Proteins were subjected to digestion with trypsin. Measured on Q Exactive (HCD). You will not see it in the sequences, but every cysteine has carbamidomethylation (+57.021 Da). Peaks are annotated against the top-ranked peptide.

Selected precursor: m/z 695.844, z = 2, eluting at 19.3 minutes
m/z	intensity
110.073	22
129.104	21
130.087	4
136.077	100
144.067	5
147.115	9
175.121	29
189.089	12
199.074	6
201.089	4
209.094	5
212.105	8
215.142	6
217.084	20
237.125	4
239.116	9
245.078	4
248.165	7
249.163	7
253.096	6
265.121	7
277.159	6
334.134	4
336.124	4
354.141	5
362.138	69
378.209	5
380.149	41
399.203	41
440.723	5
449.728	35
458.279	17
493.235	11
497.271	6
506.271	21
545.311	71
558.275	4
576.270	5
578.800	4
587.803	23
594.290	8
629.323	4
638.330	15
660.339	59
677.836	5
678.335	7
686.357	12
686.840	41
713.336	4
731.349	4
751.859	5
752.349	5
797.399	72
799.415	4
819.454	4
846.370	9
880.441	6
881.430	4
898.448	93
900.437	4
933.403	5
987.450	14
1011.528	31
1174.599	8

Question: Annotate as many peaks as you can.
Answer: 175.12 (y1 +R), 458.28 (y4 +PSV), 545.31 (y5 +S), 660.34 (y6 +D), 797.40 (y7 +H), 399.20 (y7++), 898.45 (y8 +T), 449.73 (y8++), 1011.53 (y9 +L), 506.27 (y9++), 1174.60 (y10 +Y), 587.80 (y10++), 638.33 (y11++ +T), 217.08 (b2 +DT), 380.15 (b3 +Y), 493.24 (b4 +L), 594.29 (b5 +T), 731.35 (b6 +H), 846.37 (b7 +D), 933.40 (b8 +S), 880.44 (y8-H2O), 881.43 (y8-NH3), 440.72 (y8-H2O++), 578.80 (y10-H2O++), 629.32 (y11-H2O++), 199.07 (b2-H2O), 362.14 (b3-H2O), 576.27 (b5-H2O), 713.34 (b6-H2O), 189.09 (a2), 686.84 (parent-H2O++), 215.14 (int LT), 237.13 (int TY-CO), 239.12 (int TH), 249.16 (int YL-CO), 253.10 (int HD), 265.12 (int TY), 277.16 (int YL), 378.21 (int TYL), 110.07 (Imm-H), 136.08 (Imm-Y)

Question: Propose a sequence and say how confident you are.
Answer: DTYLTHDSPSVR (prob. 99%)

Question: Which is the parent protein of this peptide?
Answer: U1 small nuclear ribonucleoprotein C (SNRPC, P09234), residues 10 to 21.

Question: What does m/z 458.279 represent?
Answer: The peak at m/z 458.279 is the ion y4, which here means the last 4 residues (PSVR), charge 1+.

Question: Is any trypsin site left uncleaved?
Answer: None.